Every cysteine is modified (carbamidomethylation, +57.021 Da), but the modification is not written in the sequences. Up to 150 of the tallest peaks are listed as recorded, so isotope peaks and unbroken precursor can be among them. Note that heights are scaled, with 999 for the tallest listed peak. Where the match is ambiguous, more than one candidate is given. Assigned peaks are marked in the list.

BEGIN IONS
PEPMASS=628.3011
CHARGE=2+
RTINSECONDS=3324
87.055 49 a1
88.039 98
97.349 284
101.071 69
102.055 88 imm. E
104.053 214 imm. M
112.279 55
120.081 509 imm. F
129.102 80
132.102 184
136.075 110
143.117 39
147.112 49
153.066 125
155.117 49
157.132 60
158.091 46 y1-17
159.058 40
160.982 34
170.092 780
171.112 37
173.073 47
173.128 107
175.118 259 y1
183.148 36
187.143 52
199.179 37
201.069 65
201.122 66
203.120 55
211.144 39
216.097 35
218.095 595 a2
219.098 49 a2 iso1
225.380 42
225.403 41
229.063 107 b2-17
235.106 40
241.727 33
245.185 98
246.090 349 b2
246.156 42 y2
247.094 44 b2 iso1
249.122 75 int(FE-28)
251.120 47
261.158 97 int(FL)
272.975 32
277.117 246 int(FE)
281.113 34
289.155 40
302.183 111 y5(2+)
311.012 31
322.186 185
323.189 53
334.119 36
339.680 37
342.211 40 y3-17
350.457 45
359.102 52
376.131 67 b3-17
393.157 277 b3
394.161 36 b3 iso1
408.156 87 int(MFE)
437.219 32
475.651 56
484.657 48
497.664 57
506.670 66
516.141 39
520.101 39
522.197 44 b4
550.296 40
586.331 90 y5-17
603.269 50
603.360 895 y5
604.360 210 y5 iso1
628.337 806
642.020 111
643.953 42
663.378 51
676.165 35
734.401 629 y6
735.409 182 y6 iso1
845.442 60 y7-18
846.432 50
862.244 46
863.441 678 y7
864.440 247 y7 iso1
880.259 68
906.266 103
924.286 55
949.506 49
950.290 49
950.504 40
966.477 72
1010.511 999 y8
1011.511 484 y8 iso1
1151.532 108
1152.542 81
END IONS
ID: NMFEMPFLAR 0.99
Mods: none
Chemical formula: C57H86N14O14S2
Error: -1.0 ppm
Intensity explained: 58%
Bond coverage: 6 of 9
Neutral mass: 1254.588 Da
Stretches of unproven order: N1-M2, P6-L8

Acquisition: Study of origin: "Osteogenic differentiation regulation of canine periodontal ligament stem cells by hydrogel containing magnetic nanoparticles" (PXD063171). Organism(s): Canis lupus lupus. Experimental condition: material: periodontal ligament stem cells. The proteins had been digested by trypsin. The mass spectrometer used for acquisition was Q Exactive.